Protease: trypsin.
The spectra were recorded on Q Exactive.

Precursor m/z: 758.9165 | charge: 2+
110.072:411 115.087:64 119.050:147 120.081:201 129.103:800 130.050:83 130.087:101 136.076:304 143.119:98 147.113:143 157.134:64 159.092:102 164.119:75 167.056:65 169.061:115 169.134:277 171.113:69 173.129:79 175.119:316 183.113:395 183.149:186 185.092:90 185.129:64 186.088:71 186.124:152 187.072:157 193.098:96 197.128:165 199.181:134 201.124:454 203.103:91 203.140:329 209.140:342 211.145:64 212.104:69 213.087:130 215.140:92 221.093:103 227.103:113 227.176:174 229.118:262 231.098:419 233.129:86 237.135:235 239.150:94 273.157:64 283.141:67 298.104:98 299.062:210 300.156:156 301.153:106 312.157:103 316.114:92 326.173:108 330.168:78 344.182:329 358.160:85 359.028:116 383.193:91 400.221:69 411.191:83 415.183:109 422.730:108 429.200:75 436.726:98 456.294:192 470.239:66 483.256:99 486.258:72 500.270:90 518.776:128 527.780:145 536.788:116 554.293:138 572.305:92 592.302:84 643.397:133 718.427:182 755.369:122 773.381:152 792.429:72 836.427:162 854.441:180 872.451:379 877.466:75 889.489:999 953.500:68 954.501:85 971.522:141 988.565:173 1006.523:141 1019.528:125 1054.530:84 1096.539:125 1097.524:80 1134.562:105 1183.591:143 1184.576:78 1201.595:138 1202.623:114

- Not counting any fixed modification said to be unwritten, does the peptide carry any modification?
  No, nothing to report.

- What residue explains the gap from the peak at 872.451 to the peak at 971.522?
  The gap is 99.071, which matches valine (V), residue mass 99.068.

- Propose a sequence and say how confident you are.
  1. EGGKTVGSGVVTEILA (99%)

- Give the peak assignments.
  b2-H2O: 169.061
y2-H2O: 185.129
b2: 187.072
y2: 203.140
b10++: 436.726
b11++: 486.258
b12-H2O++: 527.780
b12++: 536.788
b6-H2O: 554.293
b6: 572.305
b13-H2O++: 592.302
b9-H2O: 755.369
b9: 773.381
b10-H2O: 854.441
b10: 872.451
b11-H2O: 953.500
b11-NH3: 954.501
b11: 971.522
b13-H2O: 1183.591
b13-NH3: 1184.576
b13: 1201.595

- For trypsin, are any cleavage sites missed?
  Total missed: 1 (after K4).

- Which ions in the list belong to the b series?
  b2, b6, b9, b10, b11, b12 and b13.